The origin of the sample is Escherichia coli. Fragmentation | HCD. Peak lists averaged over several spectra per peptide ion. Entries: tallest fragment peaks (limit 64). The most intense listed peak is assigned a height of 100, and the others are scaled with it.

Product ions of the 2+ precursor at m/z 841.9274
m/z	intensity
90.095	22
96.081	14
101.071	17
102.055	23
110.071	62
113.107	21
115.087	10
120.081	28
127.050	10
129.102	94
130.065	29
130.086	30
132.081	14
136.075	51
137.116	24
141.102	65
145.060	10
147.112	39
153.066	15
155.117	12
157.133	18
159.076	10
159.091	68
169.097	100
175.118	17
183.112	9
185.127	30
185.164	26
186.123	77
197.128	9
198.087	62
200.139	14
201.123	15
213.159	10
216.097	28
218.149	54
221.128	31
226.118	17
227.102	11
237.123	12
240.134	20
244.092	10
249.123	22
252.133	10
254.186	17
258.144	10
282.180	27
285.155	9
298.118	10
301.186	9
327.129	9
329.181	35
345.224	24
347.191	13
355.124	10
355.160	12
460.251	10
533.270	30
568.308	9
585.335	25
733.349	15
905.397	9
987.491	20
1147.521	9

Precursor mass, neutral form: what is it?
1681.840 Da = 2 × (m/z − 1.00728).

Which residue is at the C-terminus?
Lysine (K)

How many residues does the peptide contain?
16 residues.

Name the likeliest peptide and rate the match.
GSALK[Label:13C(6)15N(2)]ALEGDAEWEAK
Certainty: 99%

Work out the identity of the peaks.
imm E = 102.055, b2-18 = 127.050, y1-18 = 129.102, y1-17 = 130.086, b2 = 145.060, y1 = 147.112, imm W = 159.091, b3-18 = 198.087, y2-18 = 200.139, y2-17 = 201.123, b3 = 216.097, y2 = 218.149, int. GDA = 244.092, a4 = 301.186, b4 = 329.181, y3 = 347.191, y4 = 533.270, y6 = 733.349, y8 = 905.397, y10 = 1147.521

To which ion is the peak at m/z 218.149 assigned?
m/z 218.149 corresponds to y2, i.e. the last 2 residues (AK), charge 1+.

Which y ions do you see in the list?
y1, y2, y3, y4, y6, y8 and y10.

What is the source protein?
Elongation factor Tu 2 (tufB, P0CE48), residues 173 to 188 (other genes whose proteins hold it: 1).

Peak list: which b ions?
b2, b3 and b4.